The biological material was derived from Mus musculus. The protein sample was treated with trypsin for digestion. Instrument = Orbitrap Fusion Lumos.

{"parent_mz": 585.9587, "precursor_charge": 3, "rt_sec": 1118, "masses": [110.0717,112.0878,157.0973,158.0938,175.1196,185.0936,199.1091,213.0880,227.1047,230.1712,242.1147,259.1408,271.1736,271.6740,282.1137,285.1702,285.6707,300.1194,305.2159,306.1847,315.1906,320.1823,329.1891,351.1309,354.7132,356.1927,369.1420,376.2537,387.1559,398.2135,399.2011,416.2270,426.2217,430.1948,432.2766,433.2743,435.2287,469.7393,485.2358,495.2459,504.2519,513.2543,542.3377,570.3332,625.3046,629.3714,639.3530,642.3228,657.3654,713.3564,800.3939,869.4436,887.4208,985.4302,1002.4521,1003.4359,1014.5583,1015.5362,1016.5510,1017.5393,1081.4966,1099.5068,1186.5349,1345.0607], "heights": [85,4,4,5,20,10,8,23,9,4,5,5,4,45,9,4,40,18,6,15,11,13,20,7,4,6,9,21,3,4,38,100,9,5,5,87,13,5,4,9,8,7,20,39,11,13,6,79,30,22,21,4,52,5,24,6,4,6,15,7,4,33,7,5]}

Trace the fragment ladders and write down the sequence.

Precursor (3+) at m/z 585.9587: neutral mass 1754.854 Da.

The y series is read from the C-terminus and starts from water plus a proton (19.018):
y1 175.1196: +156.1018 = R
y? 416.2270: +241.1074 = an open gap
y? 642.3228: +226.0958 = perhaps E + P (order unknown)
y? 713.3564: +71.0336 = A
y? 800.3939: +87.0375 = S
y? 887.4208: +87.0269 = S
y? 1002.4521: +115.0313 = D
y? 1099.5068: +97.0547 = P
y? 1186.5349: +87.0281 = S
Difference between MH+ and the last y ion: 569.33 = perhaps H + Q, after taking off the terminal +304.21 (order unknown)

Reading the b ions from the N-terminus, with a proton (1.007) as the start:
b1 376.2537: +375.2464 = A with the terminal +304.21
b2 433.2743: +57.0206 = G
b3 570.3332: +137.0589 = H
b4 657.3654: +87.0322 = S
b6 869.4436: +212.0782 = perhaps D + P (order unknown)

That gives [TMTpro]-AGHSPDSSA[226.0958][241.1074]R; these steps do not settle the rest.

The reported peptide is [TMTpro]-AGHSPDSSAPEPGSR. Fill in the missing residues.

226.0958: PE, 226.095 by calculation
241.1074: PGS, 241.106 by calculation
Total: 1754.851 Da calculated, 1754.854 Da from the precursor.

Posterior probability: 99%
Fragment matches:
y4	416.2270
b2	433.2743
imm(H)	110.0717
y6	642.3228
y9	887.4208
b3^2	285.6707
b3	570.3332
y4-17	399.2011
y11	1099.5068
b4	657.3654
y10	1002.4521
int. PD	213.0880
y7	713.3564
b1	376.2537
y8	800.3939
a3	542.3377
y1	175.1196
b4^2	329.1891
int. SPD	300.1194
b6^2	435.2287
a4	629.3714
b4-18^2	320.1823
int. SP	185.0936
b6-18^2	426.2217
int. PE	227.1047
int. PE-28	199.1091
y12	1186.5349
b8-18^2	513.2543
b4-18	639.3530
whole tag	305.2159
b7-18^2	469.7393
int. PGS	242.1147
y1-17	158.0938
y10-17	985.4302
imm(R-17)	112.0878
y4-18	398.2135
int. SP-28	157.0973
b6	869.4436
y11-18	1081.4966